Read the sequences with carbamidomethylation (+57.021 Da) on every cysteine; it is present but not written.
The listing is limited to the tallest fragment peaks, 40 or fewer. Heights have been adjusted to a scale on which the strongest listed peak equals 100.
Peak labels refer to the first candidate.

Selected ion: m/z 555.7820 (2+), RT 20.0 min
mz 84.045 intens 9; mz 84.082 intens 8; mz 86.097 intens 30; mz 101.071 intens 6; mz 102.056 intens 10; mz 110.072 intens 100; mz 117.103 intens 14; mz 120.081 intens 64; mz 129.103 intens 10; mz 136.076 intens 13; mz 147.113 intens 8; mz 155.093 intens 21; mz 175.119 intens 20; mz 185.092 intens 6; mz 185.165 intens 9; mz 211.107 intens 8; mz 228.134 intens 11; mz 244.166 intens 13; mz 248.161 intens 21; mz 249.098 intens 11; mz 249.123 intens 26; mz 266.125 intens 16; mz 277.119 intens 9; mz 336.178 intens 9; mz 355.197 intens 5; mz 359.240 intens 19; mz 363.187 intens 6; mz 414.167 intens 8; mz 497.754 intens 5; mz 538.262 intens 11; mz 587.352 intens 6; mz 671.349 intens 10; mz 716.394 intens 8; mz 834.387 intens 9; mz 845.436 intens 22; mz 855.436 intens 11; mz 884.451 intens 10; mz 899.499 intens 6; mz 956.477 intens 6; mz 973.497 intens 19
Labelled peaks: {"y1": 175.119, "y3": 359.240, "y5": 587.352, "y6": 716.394, "y7": 845.436, "y8": 973.497, "b2": 266.125, "y8-NH3": 956.477, "b2-NH3": 249.098, "imm. E-H2O": 84.045, "imm. L/I": 86.097, "imm. Q": 101.071, "imm. E": 102.056, "imm. H": 110.072}
Top candidate: HQEELDALR
Posterior probability: 0.99
Other possibilities: none in contention
Modified residues: none
Theoretical neutral mass: 1109.5465 Da
Mass error: +2.6 ppm

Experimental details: Proteins were cut into peptides with trypsin. Ion dissociation was performed by HCD.